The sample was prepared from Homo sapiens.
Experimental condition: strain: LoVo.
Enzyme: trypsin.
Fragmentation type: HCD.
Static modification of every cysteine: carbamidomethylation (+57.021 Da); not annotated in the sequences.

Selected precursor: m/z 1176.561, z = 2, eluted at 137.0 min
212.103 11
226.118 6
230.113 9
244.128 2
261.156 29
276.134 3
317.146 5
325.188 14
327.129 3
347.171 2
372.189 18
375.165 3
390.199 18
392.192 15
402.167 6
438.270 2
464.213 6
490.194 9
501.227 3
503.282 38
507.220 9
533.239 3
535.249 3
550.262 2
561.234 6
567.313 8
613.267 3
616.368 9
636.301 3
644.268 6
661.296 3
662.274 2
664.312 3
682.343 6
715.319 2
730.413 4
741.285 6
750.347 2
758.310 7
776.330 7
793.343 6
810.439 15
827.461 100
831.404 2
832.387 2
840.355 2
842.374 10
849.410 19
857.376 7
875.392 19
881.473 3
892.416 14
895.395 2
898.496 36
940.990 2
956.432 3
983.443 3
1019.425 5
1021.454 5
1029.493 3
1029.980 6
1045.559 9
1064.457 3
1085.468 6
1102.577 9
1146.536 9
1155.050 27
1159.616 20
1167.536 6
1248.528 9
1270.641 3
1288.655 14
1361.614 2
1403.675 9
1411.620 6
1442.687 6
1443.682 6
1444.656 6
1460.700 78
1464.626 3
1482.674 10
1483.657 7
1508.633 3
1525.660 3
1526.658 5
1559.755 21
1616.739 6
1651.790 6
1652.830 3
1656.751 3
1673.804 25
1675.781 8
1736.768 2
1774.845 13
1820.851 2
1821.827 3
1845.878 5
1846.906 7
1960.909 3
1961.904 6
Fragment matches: y2 261.16 | y3 390.20 | y4 503.28 | y5 616.37 | y6 730.41 | y7 827.46 | y8 898.50 | y9 1045.56 | y10 1102.58 | y11 1159.62 | y12 1288.66 | y13 1403.68 | y14 1460.70 | y15 1559.76 | y16 1673.80 | y17 1774.85 | y18 1845.88 | y19 1960.91 | b3 392.19 | b4 507.22 | b7 793.34 | b8 892.42 | b10 1064.46 | b15 1525.66 | b17 1736.77 | y2-NH3 244.13 | y3-H2O 372.19 | y7-NH3 810.44 | y8-NH3 881.47 | y12-H2O 1270.64 | y14-H2O 1442.69 | y14-NH3 1443.68 | b3-NH3 375.17 | b4-NH3 490.19 | b5-NH3 561.23 | b6-H2O 661.30 | b6-NH3 662.27 | b7-NH3 776.33 | b8-NH3 875.39 | b15-NH3 1508.63 | precursor-H2O^2 1167.54 | PN internal 212.10 | GFA internal 276.13 | PNI internal 325.19 | PNIL internal 438.27 | PNILE internal 567.31 | y19 M+1 1961.90
Rank 1: [Carbamyl]-YGKDATNVGDEGGFAPNILENK (99%)
Mods: carbamylation on the N-terminus | Formula: C101H154N28O37 | Protein: Alpha-enolase (ENO1, P06733) | Residues: 200-221